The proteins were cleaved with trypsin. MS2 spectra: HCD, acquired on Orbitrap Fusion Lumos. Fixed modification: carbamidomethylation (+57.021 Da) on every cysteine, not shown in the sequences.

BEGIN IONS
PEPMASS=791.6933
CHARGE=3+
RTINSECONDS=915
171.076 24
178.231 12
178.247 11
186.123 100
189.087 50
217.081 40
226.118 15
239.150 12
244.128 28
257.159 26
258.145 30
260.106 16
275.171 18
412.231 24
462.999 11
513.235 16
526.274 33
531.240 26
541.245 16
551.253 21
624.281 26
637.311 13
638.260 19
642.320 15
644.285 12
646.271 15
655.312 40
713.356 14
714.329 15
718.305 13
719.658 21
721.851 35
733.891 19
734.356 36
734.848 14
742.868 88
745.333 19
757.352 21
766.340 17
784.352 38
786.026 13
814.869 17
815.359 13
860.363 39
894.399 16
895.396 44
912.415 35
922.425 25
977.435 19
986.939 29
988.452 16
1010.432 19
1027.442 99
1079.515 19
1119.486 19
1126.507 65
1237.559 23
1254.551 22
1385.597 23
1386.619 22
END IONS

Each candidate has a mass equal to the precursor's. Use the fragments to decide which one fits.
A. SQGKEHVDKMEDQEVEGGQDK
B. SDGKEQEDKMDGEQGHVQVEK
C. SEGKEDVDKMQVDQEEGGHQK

C. Series b and y, matched ions: 2 for A, 1 for B and 20 for C.

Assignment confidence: high, 99%
Fragment assignments: 186.123 internal GK | 189.087 a2 | 217.081 b2 | 244.128 internal DK | 257.159 y2-H2O | 258.145 y2-NH3 | 260.106 internal MQ | 275.171 y2 | 412.231 y3 | 513.235 b5-H2O | 526.274 y5 | 531.240 b5 | 551.253 b10-H2O++ | 624.281 b11++ | 637.311 y6-H2O | 646.271 b6 | 655.312 y6 | 745.333 b7 | 757.352 y13++ | 766.340 y7-H2O | 784.352 y7 | 786.026 parent-NH3+++ | 814.869 y14++ | 860.363 b8 | 894.399 y8-H2O | 895.396 y8-NH3 | 912.415 y8 | 977.435 y17-H2O++ | 988.452 b9 | 1010.432 y9-NH3 | 1027.442 y9 | 1119.486 b10 | 1126.507 y10 | 1237.559 y11-NH3 | 1254.551 y11 | 1385.597 y12